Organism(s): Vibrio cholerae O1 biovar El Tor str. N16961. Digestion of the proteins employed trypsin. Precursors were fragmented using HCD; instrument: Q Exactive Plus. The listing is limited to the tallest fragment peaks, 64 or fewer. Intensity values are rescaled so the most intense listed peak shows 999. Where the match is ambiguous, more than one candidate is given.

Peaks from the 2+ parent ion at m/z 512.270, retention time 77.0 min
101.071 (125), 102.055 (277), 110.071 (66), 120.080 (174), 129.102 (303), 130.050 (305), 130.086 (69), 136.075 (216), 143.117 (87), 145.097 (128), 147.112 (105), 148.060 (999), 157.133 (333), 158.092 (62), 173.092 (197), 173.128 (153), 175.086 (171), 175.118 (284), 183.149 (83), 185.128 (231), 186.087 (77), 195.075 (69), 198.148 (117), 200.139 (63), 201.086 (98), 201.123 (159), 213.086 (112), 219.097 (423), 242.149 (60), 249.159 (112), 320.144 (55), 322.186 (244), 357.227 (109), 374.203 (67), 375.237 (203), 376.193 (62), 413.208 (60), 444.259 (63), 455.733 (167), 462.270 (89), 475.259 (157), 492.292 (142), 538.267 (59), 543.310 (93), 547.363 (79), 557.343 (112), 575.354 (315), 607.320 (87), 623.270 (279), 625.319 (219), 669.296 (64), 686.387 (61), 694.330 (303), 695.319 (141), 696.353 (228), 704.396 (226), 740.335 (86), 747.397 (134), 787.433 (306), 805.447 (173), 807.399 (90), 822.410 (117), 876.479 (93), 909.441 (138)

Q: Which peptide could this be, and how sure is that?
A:
1. KFVSIETAE	99%

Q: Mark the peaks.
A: [(148.060, "y1 +E"), (219.097, "y2 +A"), (320.144, "y3 +T"), (375.237, "b3 +KFV"), (462.270, "b4 +S"), (575.354, "b5 +I"), (704.396, "b6 +E"), (805.447, "b7 +T"), (876.479, "b8 +A"), (130.050, "y1-H2O"), (201.086, "y2-H2O"), (357.227, "b3-H2O"), (444.259, "b4-H2O"), (557.343, "b5-H2O"), (686.387, "b6-H2O"), (787.433, "b7-H2O"), (102.055, "E immonium"), (120.080, "F immonium")]

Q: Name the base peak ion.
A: The peak at m/z 148.060 is y1: the last residue (E), charge 1+.

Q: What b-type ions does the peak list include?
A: b3, b4, b5, b6, b7 and b8.